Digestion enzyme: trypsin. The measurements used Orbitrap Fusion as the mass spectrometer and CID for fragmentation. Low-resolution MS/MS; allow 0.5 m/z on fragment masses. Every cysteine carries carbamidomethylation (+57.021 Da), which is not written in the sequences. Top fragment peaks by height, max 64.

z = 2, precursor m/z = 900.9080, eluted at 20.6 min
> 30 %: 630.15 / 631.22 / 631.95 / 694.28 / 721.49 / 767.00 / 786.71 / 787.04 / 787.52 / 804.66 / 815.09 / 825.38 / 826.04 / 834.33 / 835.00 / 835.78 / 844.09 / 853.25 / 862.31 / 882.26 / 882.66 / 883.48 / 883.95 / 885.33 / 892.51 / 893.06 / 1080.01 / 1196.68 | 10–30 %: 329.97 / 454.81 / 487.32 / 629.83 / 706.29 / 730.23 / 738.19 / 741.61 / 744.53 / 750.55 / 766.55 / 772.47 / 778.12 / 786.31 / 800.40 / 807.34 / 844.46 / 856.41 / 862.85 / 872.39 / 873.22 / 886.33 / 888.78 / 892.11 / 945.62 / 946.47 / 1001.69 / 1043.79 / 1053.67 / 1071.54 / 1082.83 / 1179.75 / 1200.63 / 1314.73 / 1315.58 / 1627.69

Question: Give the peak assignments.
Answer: 487.32 = y4 | 730.23 = y6 +EN | 945.62 = y9 +GGT | 1196.68 = y11 +NH | 844.09 = y16 2+ | 856.41 = b8 | 1071.54 = b11 +GGT | 1200.63 = b12 +E | 1314.73 = b13 +N | 706.29 = y13 2+ or b14 2+ | 892.11 = p-H2O 2+ | 1315.58 = b13 isotope

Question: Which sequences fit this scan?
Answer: NGFASQNHGGTENPSQR, probability 99%

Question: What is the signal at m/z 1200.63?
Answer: The annotation at m/z 1200.63 is b12, which stands for the first 12 residues (NGFASQNHGGTE), charge 1+.

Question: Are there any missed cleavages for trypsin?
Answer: None.

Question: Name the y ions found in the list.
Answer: y4, y6, y9, y11 and y16.